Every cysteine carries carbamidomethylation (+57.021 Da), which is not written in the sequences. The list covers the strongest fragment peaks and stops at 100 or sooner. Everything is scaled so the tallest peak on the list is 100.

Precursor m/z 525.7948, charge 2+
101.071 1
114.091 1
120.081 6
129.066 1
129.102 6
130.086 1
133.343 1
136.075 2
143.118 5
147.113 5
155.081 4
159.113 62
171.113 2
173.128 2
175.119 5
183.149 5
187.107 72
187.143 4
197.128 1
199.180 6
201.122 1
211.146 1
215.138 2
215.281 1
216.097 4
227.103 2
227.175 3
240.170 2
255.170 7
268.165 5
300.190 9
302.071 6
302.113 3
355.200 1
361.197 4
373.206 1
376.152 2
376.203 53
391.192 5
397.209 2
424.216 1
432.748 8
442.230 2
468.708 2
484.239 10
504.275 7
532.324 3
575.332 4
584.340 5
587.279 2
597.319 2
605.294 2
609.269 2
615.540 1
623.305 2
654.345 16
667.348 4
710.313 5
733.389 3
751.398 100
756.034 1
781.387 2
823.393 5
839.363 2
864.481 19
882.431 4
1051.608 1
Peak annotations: y1 +K at 147.11, y3 +SY at 397.21, y4 +S at 484.24, y5 +I at 597.32, y6 +G at 654.35, y7 +P at 751.40, y7++ at 376.20, y8 +L at 864.48, y8++ at 432.75, b2 +SV at 187.11, b3 +L at 300.19, y1-H2O at 129.10, y1-NH3 at 130.09, y7-H2O at 733.39, a2 at 159.11, PG internal at 155.08, IS-CO internal at 173.13, IS internal at 201.12, LPG internal at 268.17, PGIS internal at 355.20, PGISS internal at 442.23, PGISSY internal at 605.29, immonium Y at 136.08
Possible peptides:
* SVLPGISSYK 0.99
Calculated monoisotopic mass: 1049.5757 Da | Matched intensity: 74% | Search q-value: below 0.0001
Probable second peptide in the scan: GLTNYLTDR, charge 2, m/z 526.77; its peaks: b2 at 171.11, y1 at 175.12, y3 at 391.19, y4 at 504.28, y6 at 781.39, y7 at 882.43

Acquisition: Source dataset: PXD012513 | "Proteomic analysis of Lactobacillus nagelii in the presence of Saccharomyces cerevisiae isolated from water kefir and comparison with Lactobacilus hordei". Conditions of this sample: organism: Liquorilactobacillus hordei; strain: TMW 1.1822; material: whole culture cells; treatment: none (single culture); time: 10 hour; medium: water kefir medium. The sample was digested using trypsin. Run on Q Exactive HF, fragmented with HCD.